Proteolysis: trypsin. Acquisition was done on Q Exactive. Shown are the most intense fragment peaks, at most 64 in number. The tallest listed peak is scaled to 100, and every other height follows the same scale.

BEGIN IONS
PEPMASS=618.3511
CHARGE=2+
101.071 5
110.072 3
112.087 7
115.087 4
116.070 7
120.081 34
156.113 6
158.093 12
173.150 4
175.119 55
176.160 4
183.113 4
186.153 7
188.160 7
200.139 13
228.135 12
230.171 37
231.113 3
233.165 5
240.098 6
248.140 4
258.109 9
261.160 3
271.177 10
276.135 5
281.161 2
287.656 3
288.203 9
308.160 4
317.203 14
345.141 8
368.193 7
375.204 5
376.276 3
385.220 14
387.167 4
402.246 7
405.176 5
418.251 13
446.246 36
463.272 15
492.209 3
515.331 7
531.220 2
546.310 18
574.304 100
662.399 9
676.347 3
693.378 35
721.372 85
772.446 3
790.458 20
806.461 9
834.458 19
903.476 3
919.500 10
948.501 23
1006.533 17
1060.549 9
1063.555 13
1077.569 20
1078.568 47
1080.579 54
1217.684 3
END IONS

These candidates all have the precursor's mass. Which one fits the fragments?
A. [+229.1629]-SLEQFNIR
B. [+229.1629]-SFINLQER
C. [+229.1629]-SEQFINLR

Option C, [+229.1629]-SEQFINLR. Matched b and y fragment ions: 7 for A, 4 for B and 13 for C.

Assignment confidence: almost certain
Matched peaks: {"101.071": "imm Q", "112.087": "imm R-NH3", "120.081": "imm F", "158.093": "y1-NH3", "175.119": "y1", "200.139": "IN-CO internal", "228.135": "IN internal", "230.171": "cleaved tag", "233.165": "FI-CO internal", "240.098": "EQ-H2O internal", "248.140": "QF-CO internal", "258.109": "EQ internal", "261.160": "FI internal", "271.177": "y2-NH3", "276.135": "QF internal", "288.203": "y2", "317.203": "b1", "375.204": "FIN internal", "385.220": "y3-NH3", "387.167": "EQF-H2O internal", "402.246": "y3", "405.176": "EQF internal", "418.251": "a2", "446.246": "b2", "515.331": "y4", "546.310": "a3", "574.304": "b3", "662.399": "y5", "693.378": "a4", "721.372": "b4", "790.458": "y6", "806.461": "a5", "834.458": "b5", "919.500": "y7", "948.501": "b6"}